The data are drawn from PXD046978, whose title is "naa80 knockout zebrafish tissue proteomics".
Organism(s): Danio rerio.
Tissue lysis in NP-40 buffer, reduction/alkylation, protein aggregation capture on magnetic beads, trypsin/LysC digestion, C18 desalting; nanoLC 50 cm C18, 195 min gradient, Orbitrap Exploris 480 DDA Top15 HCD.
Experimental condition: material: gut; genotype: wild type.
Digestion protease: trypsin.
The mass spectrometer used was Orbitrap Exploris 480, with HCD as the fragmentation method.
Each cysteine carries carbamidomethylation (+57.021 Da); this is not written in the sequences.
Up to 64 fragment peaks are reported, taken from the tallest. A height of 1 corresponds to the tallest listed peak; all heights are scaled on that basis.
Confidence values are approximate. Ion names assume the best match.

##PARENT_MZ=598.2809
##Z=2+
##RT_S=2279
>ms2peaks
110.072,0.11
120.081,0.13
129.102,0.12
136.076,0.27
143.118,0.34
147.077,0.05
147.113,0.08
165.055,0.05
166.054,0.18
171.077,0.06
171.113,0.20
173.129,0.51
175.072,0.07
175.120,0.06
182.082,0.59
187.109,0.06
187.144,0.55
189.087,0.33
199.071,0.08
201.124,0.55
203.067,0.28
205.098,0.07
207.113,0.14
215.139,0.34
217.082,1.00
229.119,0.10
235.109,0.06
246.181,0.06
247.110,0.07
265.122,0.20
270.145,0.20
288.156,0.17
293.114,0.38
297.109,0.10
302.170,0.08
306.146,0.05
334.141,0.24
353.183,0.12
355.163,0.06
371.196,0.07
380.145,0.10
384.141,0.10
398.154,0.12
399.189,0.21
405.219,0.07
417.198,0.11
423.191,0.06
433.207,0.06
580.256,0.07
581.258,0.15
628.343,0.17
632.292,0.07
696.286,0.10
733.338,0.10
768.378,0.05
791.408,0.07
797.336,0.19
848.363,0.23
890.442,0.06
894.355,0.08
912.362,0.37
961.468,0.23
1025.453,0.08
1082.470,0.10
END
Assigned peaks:
147.113: y1 +K
423.191: y3 +M(ox)E
581.258: y5 +SA
696.286: y6 +D
797.336: y7 +T
912.362: y8 +D
1025.453: y9 +I
171.113: b2 +GL
129.102: y1-H2O
632.292: y6-CH4SO
733.338: y7-CH4SO
848.363: y8-CH4SO
894.355: y8-H2O
143.118: a2
Likeliest peptide: GLIDTDSAM(ox)EK (90%)
Mods: oxidation on M9
Explained intensity: 20%
Bond coverage: 7 of 10
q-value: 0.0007
Protein: Hydroxysteroid 11-beta-dehydrogenase 1-like protein (hsd11b1l, Q6PUF3)
Residues: 215-225
Measured neutral mass: 1194.547 Da
Peptide ends: one end was not made by the enzyme
Order not fixed by the main ion series: G1-L2, S7-A8, M9-E10